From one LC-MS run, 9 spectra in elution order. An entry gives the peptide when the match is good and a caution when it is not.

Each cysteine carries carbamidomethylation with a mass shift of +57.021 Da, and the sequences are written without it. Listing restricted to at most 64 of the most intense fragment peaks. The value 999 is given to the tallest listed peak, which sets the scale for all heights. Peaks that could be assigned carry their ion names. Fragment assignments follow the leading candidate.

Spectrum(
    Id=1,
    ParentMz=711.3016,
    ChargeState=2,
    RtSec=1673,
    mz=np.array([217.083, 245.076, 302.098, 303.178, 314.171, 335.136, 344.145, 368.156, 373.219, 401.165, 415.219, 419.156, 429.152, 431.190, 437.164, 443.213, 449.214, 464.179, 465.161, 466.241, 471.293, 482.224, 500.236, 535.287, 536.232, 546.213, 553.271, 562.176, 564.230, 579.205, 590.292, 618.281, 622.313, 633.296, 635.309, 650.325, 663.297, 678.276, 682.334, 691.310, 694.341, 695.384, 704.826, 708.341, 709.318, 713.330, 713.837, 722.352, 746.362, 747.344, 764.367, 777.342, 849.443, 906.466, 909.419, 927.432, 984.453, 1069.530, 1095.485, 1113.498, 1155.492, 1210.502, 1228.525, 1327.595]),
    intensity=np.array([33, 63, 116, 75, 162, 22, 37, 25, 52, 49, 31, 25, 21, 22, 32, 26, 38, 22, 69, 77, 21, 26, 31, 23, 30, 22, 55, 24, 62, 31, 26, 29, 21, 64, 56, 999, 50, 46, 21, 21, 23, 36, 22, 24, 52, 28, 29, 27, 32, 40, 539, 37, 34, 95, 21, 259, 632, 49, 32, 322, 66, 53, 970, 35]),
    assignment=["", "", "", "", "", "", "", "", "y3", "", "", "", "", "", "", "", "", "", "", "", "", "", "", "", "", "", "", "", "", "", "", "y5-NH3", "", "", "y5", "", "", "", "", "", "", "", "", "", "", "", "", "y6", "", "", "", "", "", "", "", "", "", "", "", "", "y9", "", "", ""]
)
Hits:
1. HECCISFDTPR: good, 90%
Intensity explained: 4%
Backbone bonds with an ion: 4 of 10

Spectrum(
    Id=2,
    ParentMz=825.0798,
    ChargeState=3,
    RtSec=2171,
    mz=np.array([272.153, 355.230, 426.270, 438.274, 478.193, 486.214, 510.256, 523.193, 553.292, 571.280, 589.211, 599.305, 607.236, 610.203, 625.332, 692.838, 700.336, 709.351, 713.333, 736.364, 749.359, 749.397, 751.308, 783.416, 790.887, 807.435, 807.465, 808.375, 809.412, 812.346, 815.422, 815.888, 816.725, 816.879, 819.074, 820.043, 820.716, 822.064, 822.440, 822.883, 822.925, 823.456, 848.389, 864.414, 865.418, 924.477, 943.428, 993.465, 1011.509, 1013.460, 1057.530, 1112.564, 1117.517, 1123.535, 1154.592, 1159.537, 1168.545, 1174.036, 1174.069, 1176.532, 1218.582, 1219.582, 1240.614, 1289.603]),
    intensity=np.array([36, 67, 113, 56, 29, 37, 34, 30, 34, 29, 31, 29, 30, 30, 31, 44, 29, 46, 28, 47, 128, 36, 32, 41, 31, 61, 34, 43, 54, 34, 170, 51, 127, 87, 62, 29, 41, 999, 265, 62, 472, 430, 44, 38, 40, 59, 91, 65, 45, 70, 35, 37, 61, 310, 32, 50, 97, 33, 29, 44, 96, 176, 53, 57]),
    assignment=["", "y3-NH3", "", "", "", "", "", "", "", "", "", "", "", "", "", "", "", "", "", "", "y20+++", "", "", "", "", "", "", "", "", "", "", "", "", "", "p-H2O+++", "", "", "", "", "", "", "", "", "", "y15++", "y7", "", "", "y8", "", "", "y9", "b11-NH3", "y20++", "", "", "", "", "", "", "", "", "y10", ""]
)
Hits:
1. KVPASNFESSSVQTSFEFEKPK: good, 90%
Intensity explained: 15%
Backbone bonds with an ion: 6 of 21

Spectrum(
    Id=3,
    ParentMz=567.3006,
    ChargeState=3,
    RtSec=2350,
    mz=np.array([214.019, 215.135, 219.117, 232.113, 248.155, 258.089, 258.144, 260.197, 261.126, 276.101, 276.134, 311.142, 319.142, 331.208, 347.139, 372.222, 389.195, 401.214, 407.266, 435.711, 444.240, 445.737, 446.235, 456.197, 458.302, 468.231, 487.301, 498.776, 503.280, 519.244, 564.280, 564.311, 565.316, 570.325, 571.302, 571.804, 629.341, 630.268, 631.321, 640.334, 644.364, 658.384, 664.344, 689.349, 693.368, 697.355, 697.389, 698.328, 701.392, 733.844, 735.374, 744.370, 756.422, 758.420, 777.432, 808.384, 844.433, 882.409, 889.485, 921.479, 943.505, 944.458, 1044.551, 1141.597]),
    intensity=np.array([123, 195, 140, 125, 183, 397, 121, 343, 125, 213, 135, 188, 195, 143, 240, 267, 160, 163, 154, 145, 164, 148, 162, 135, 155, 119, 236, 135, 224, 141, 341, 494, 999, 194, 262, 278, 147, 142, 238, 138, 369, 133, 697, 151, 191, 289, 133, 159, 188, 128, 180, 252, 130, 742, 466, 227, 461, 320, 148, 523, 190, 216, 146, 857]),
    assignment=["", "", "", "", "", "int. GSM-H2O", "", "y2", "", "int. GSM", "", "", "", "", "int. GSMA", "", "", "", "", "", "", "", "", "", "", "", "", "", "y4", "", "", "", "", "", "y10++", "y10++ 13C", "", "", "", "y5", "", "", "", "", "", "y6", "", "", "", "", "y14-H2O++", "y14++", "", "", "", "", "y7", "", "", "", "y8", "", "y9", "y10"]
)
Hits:
1. LVGSMAPTVFGHQDIK: firm, 99%
Intensity explained: 28%
Backbone bonds with an ion: 9 of 15

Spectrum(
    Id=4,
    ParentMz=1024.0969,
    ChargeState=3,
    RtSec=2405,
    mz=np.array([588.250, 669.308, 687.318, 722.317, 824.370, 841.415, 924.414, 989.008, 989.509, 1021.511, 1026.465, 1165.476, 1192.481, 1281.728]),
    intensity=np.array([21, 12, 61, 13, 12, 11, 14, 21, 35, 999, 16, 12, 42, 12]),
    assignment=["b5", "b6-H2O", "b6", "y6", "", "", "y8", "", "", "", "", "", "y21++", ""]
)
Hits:
1. EVETEVPVEEDESADEETETTSTEEEK: tentative, 60%

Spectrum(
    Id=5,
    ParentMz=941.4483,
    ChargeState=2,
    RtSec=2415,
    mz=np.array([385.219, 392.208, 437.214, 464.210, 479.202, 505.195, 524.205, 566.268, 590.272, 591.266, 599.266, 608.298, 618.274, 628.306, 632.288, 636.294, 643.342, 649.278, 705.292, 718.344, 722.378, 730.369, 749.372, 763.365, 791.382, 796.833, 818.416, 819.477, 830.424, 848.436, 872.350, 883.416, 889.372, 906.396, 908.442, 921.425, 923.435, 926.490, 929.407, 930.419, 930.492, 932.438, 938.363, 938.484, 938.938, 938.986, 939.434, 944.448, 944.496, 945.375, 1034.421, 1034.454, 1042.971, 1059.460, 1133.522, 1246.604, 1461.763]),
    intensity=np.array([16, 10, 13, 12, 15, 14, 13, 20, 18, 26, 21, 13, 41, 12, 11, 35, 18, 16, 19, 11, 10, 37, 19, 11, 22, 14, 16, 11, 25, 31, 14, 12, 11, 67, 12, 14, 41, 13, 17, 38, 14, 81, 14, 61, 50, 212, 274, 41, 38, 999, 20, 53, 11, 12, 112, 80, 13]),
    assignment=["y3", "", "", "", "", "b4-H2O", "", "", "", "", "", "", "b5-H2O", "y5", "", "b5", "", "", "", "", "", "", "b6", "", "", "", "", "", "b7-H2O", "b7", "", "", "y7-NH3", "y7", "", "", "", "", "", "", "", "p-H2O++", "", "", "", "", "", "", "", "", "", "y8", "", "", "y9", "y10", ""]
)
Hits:
1. EYETLLVQDYNEHTK: firm, 99%
Intensity explained: 21%
Backbone bonds with an ion: 6 of 14
Taxon: Arabidopsis thaliana

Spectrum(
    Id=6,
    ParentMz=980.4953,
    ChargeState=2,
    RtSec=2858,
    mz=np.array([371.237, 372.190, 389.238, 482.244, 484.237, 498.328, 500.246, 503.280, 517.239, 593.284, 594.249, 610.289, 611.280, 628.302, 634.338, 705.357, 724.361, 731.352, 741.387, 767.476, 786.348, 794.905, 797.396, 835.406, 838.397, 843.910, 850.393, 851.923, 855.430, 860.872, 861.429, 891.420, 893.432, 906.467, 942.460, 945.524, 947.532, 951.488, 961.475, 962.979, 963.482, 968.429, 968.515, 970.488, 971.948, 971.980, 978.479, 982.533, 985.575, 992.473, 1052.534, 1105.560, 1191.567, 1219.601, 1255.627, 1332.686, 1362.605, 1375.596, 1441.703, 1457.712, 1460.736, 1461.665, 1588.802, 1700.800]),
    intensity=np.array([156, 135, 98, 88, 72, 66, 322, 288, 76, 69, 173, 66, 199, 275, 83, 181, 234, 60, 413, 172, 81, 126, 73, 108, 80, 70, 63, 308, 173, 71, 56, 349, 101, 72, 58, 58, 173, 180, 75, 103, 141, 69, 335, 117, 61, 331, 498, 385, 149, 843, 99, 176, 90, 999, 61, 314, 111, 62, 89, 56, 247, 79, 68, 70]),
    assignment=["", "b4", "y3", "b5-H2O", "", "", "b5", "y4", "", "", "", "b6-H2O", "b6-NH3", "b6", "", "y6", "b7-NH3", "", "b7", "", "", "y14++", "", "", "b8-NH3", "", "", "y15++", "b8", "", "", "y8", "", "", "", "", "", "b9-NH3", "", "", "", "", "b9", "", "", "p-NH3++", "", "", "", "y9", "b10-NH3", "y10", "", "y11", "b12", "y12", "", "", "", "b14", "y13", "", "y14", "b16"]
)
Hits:
1. SGINQQINITGEMANEIK: firm, 99%
Intensity explained: 64%
Backbone bonds with an ion: 12 of 17

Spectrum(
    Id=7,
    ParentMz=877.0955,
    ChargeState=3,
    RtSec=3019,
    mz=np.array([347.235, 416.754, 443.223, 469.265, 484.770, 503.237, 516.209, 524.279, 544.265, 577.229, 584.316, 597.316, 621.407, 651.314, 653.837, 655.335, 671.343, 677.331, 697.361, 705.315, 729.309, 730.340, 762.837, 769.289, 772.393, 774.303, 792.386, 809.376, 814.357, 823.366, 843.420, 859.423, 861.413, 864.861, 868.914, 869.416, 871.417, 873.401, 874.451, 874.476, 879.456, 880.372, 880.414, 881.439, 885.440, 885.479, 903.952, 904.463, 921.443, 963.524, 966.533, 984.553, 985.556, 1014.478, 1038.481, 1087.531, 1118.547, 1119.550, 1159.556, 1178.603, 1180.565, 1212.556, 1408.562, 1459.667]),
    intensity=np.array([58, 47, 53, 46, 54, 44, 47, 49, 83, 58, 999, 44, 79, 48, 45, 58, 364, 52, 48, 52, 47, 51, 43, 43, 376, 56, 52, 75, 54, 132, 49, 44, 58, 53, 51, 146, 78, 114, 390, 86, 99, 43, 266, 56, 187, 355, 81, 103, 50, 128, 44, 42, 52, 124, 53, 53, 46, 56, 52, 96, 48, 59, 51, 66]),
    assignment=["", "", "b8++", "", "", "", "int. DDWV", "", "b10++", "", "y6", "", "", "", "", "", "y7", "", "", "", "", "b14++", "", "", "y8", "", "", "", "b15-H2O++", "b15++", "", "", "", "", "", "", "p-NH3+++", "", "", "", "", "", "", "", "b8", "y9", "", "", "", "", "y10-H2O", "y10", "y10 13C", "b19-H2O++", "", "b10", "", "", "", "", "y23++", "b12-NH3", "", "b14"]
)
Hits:
1. RIEENTAAMAAADDWVLTSPPAGSR: good, 90%
Intensity explained: 50%
Backbone bonds with an ion: 9 of 24

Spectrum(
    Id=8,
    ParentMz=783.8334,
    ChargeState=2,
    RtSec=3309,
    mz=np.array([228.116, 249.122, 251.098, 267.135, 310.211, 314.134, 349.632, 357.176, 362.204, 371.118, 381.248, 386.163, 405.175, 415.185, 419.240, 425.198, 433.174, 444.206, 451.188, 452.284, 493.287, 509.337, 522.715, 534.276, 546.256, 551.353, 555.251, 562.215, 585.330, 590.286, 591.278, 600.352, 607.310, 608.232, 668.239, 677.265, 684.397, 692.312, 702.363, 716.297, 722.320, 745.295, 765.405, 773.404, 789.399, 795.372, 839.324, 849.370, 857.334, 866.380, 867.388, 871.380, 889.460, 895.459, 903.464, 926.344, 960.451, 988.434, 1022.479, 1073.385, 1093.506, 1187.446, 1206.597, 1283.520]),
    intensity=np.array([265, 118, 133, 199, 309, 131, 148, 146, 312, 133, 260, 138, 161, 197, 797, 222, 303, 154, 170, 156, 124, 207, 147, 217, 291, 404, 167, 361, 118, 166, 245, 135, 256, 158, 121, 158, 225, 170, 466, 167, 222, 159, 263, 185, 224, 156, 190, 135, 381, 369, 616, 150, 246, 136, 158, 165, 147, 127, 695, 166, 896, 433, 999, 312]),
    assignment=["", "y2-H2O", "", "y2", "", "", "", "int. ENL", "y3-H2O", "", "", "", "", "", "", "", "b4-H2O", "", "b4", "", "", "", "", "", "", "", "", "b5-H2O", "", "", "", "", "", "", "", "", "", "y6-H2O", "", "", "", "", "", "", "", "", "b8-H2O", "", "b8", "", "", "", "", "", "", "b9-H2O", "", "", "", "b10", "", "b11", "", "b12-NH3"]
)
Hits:
1. EASYEGGYSENLFT: good, 90%
Intensity explained: 21%
Backbone bonds with an ion: 5 of 13

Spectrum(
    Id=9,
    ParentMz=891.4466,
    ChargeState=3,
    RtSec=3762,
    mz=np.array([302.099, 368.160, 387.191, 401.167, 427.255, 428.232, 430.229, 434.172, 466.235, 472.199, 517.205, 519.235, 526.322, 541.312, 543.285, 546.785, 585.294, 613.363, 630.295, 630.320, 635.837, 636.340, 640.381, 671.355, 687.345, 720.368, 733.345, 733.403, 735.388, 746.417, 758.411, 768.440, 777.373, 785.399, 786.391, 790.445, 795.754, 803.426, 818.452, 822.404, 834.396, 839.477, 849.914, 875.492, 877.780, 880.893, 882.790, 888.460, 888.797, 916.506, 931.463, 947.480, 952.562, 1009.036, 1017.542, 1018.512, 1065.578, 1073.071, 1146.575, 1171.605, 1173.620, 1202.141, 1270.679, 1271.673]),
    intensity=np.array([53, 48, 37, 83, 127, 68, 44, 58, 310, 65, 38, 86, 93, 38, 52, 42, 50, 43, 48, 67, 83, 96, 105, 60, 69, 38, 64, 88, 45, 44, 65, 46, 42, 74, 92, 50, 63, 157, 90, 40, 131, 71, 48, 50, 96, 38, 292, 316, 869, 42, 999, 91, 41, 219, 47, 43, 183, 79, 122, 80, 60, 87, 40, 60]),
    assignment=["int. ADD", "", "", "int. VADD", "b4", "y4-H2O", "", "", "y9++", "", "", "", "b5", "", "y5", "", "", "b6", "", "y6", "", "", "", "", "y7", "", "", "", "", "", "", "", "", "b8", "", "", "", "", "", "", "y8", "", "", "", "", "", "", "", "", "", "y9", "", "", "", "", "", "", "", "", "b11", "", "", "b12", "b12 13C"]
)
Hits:
1. VVEVVSGDCLIVADDAVPFGSPAAER: good, 90%
Intensity explained: 34%
Backbone bonds with an ion: 11 of 25

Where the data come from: Origin (species): Arabidopsis thaliana. The sample: extract: IgG bead affinity purification, in-gel tryptic digest. Protease used: trypsin. Acquired on maXis.